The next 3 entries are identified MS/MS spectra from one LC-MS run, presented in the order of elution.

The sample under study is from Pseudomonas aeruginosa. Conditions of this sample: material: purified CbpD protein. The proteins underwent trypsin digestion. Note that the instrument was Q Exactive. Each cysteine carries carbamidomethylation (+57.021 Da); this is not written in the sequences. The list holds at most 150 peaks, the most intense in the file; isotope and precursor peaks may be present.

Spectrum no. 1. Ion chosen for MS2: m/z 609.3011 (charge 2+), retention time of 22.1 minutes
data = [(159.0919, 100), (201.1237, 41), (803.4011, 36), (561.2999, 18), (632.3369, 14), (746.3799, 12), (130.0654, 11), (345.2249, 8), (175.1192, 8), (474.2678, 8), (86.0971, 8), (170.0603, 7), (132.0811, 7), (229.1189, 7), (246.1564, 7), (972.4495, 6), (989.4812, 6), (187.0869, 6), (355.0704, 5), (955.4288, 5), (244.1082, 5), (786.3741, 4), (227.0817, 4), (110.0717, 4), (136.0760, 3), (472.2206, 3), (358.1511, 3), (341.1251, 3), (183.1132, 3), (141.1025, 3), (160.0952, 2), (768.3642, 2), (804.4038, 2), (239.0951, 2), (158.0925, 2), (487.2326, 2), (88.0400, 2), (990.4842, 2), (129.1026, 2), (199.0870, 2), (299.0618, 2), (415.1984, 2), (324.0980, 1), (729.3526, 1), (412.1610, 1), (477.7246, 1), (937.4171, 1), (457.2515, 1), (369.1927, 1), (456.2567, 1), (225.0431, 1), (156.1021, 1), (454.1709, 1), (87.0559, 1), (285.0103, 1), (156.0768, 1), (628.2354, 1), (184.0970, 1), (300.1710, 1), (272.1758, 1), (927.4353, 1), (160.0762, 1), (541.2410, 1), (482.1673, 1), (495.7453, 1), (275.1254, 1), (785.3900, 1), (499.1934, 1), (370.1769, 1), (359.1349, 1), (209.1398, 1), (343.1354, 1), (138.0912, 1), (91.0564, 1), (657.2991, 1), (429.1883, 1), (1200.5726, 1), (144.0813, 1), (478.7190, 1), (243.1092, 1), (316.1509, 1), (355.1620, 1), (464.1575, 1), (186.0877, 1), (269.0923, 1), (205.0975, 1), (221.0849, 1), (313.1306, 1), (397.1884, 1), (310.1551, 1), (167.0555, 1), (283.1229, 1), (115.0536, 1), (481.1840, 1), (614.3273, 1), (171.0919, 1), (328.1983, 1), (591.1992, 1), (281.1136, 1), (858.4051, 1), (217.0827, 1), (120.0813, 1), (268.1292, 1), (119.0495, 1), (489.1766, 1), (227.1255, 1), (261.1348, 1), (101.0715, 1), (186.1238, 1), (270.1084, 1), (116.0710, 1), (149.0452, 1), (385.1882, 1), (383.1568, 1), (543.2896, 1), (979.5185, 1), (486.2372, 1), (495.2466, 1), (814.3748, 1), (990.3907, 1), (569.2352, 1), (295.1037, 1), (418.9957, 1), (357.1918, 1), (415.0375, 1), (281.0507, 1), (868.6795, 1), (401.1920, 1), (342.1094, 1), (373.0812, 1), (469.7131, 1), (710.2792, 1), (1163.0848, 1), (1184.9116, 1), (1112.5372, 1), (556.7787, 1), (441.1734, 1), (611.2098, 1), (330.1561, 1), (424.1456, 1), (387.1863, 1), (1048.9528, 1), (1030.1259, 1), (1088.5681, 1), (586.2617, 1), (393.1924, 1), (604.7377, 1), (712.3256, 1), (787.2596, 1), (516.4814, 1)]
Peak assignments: 159.09 is imm(W), 201.12 is a2, 803.40 is y8, 561.30 is y5, 632.34 is y6, 746.38 is y7, 345.22 is y3, 175.12 is y1, 474.27 is y4, 86.10 is imm(L/I), 229.12 is b2, 246.16 is y2, 972.45 is b9, 989.48 is y9, 244.11 is internal-WG, 786.37 is y8-NH3, 472.22 is b4, 358.15 is internal-WGN, 160.10 is imm(W) isotope, 804.40 is y8 isotope, 158.09 is y1-NH3, 88.04 is a1, 990.48 is y9 isotope, 415.20 is b3, 729.35 is y7-NH3, 456.26 is y4-H2O, 87.06 is imm(N), 300.17 is internal-LW, 272.18 is internal-LW-CO, 785.39 is y8-H2O, 657.30 is b6, 429.19 is internal-WGNA, 243.11 is internal-GNA, 316.15 is internal-SEV, 186.09 is internal-NA, 397.19 is b3-H2O, 614.33 is y6-H2O, 328.20 is y3-NH3, 217.08 is internal-SE, 543.29 is y5-H2O, 486.24 is y9-H2O++, 495.25 is y9++, 569.24 is b5-NH3, 357.19 is internal-LWG, 387.19 is internal-ASEV, 586.26 is b5
Assignment: DLWGNASEVAR - 0.99
Precursor mass error: +3.3 ppm; Share of listed intensity explained: 73%

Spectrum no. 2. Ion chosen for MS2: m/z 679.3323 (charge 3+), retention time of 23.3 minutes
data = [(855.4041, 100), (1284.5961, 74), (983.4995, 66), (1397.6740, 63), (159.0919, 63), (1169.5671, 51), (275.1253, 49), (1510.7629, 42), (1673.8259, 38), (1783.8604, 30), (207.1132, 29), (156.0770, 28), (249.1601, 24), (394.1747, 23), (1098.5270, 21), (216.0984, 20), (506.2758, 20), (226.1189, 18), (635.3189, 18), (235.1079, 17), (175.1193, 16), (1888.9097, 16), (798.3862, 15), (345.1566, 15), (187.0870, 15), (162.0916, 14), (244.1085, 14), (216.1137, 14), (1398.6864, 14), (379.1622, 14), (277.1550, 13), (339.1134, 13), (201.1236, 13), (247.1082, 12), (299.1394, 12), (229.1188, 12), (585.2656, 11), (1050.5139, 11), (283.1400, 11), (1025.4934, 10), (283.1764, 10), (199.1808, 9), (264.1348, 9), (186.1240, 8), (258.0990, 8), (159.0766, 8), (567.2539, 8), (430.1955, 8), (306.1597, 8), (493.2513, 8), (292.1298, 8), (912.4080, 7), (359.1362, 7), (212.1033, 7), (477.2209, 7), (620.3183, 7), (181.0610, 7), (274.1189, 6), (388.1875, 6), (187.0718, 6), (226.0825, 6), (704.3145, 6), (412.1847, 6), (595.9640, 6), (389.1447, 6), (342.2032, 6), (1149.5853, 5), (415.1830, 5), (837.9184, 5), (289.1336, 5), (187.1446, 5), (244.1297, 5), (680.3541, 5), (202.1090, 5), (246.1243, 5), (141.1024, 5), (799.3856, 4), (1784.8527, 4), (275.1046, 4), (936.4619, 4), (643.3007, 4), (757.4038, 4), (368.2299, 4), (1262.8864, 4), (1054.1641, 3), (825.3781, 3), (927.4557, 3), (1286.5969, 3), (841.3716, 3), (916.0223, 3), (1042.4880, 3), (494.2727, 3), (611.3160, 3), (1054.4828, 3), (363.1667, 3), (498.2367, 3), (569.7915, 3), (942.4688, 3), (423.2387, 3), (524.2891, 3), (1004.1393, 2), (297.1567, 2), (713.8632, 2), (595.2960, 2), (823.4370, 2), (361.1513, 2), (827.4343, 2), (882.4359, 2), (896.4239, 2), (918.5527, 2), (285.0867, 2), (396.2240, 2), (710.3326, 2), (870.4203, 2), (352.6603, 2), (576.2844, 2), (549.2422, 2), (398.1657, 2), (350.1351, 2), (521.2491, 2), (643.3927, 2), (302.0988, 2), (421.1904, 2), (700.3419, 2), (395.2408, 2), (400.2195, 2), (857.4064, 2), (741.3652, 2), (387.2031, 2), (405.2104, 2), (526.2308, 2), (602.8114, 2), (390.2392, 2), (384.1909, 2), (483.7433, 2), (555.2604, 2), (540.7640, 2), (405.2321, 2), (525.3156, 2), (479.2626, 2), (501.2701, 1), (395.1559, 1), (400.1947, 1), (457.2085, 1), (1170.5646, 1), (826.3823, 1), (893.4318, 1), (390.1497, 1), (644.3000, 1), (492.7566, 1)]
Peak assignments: 855.40 is y7, 1284.60 is y11, 983.50 is y8, 1397.67 is y12, 1169.57 is y10, 1510.76 is y13, 1673.83 is y14, 1783.86 is y15-H2O, 207.11 is a2, 249.16 is internal-YL-CO, 1098.53 is y9, 216.10 is internal-SQ, 506.28 is y4, 635.32 is y5, 235.11 is b2, 175.12 is y1, 1888.91 is y16, 798.39 is y6, 345.16 is b3-H2O, 1398.69 is y12 isotope, 379.16 is internal-SQY, 277.16 is internal-YL, 201.12 is internal-TV, 229.12 is internal-LD, 264.13 is internal-QY-CO, 186.12 is internal-KG, 159.08 is internal-DA-CO, 430.20 is internal-DADK, 306.16 is y2, 292.13 is internal-QY, 187.07 is internal-DA, 342.20 is internal-LLD, 415.18 is internal-LDAD, 289.13 is y2-NH3, 244.13 is internal-DK, 799.39 is y6 isotope, 1784.85 is y15-H2O isotope, 363.17 is b3, 498.24 is a4, 361.15 is internal-SQY-H2O, 576.28 is y10-H2O++, 350.14 is internal-GYE, 302.10 is internal-DAD, 857.41 is b15-NH3++, 526.23 is b4, 390.24 is internal-YLL, 483.74 is y8-NH3++, 540.76 is y9-H2O++, 405.23 is y3, 1170.56 is y10 isotope
Assignment: FSQYLLDADKGYETVMR - 0.99
Precursor mass error: +1.5 ppm; Share of listed intensity explained: 58%

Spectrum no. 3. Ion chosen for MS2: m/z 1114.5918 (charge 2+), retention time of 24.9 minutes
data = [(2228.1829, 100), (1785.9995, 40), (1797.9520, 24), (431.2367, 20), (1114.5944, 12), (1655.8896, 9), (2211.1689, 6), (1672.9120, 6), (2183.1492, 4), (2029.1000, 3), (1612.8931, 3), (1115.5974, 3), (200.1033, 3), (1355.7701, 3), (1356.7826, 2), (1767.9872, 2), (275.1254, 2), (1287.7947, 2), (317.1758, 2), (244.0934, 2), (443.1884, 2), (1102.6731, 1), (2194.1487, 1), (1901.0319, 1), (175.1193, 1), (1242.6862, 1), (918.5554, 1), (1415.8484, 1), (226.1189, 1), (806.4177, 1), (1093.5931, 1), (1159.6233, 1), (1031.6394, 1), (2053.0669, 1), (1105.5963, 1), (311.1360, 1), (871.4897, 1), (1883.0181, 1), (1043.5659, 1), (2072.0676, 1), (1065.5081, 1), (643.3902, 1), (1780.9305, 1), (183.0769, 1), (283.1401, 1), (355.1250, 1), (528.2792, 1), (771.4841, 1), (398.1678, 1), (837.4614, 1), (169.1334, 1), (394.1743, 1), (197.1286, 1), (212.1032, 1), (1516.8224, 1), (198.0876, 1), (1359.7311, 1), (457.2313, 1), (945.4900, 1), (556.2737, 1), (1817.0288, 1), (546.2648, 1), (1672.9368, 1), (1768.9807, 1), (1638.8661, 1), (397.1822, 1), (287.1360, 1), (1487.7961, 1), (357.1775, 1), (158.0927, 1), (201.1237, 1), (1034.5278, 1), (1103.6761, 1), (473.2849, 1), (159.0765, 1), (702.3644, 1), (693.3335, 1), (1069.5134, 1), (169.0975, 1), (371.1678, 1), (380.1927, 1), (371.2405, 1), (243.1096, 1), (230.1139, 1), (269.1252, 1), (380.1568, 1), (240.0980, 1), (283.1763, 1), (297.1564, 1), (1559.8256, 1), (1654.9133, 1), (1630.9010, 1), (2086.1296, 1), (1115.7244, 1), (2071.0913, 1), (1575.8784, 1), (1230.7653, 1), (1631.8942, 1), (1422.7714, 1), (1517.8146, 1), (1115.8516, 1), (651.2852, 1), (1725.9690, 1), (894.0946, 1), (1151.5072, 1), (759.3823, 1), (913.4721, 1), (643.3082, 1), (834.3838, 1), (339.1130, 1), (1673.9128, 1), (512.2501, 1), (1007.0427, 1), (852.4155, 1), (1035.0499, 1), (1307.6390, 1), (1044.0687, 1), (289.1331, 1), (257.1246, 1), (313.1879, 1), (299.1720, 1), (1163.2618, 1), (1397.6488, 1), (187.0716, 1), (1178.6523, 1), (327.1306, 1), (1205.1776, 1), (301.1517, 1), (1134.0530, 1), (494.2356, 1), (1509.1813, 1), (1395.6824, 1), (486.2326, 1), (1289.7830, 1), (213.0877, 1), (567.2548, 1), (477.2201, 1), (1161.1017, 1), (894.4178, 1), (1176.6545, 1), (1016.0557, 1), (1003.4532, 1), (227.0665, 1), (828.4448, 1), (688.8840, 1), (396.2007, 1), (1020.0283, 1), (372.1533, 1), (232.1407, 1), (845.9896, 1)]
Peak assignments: 2228.18 is precursor, 1786.00 is y17, 1797.95 is b17, 431.24 is y4, 1114.59 is precursor++, 1655.89 is y16-NH3, 1672.91 is y16, 2029.10 is y19, 200.10 is b2, 1767.99 is y17-H2O, 244.09 is internal-QD, 443.19 is b4, 1901.03 is y18, 175.12 is y1, 226.12 is internal-PAG, 806.42 is y7, 1159.62 is y10-NH3, 1105.60 is precursor-H2O++, 311.14 is b3-NH3, 1883.02 is y18-H2O, 1780.93 is b17-NH3, 183.08 is b2-NH3, 528.28 is a5, 212.10 is internal-GAT-H2O, 1359.73 is y12-NH3, 945.49 is y8-NH3, 556.27 is b5, 546.26 is y5, 1768.98 is y17-H2O isotope, 1487.80 is y14-NH3, 357.18 is internal-QDL, 158.09 is y1-NH3, 201.12 is internal-TV, 1034.53 is b11-H2O, 159.08 is internal-DA-CO, 693.33 is y6, 169.10 is internal-PA, 371.24 is internal-TLR, 230.11 is internal-GAT, 297.16 is internal-PAGA, 1654.91 is y16-H2O, 1422.77 is b14, 1673.91 is y16 isotope, 852.42 is b9, 257.12 is internal-QQ, 187.07 is internal-DA, 301.15 is internal-AGAT, 1176.65 is y10, 828.44 is y16-NH3++, 688.88 is y12++, 372.15 is internal-QQD, 232.14 is y2
Assignment: AQQDLPAGATVTLRLFDAQGR - 0.90
Precursor mass error: -0.8 ppm; Share of listed intensity explained: 78%